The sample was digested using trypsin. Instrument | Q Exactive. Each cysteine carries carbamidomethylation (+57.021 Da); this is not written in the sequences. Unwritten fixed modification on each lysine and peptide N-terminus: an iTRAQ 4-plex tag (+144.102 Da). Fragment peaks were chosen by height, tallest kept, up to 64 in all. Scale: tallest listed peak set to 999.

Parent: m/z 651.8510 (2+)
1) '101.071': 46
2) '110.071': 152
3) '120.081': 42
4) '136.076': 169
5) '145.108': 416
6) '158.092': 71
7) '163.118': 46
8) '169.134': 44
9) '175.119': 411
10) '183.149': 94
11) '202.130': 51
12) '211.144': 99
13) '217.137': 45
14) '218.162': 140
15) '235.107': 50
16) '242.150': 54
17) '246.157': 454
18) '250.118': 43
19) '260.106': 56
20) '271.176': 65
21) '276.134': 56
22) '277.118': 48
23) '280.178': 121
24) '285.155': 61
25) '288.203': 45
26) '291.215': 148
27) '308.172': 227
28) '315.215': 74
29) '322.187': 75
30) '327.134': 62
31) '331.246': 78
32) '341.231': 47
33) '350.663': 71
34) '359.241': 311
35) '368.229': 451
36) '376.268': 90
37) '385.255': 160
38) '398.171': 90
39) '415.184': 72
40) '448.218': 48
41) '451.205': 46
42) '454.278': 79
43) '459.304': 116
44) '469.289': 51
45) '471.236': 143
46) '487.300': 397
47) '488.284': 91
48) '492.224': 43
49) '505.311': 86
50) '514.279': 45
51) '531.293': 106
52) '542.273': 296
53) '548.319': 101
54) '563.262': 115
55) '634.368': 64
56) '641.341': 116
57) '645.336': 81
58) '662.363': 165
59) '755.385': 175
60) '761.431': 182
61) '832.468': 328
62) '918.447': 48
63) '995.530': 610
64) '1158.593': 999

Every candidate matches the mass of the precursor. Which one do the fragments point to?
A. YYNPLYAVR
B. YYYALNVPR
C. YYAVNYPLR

Option C, YYAVNYPLR. Matched fragment ions of the b and y series: 5 for A, 5 for B and 14 for C.

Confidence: almost certain
Explained peaks: immonium Y 136.076; intact tag 145.108; y1-NH3 158.092; y1 175.119; int PL-CO 183.149; int PL 211.144; int YA 235.107; y2-NH3 271.176; a1 280.178; int AVN 285.155; y2 288.203; b1 308.172; y3-NH3 368.229; y3 385.255; int YAVN 448.218; b2 471.236; a3 514.279; y4-NH3 531.293; b3 542.273; y4 548.319; b4 641.341; y5-NH3 645.336; y5 662.363; b5 755.385; y6 761.431; y7 832.468; b6 918.447; y8 995.530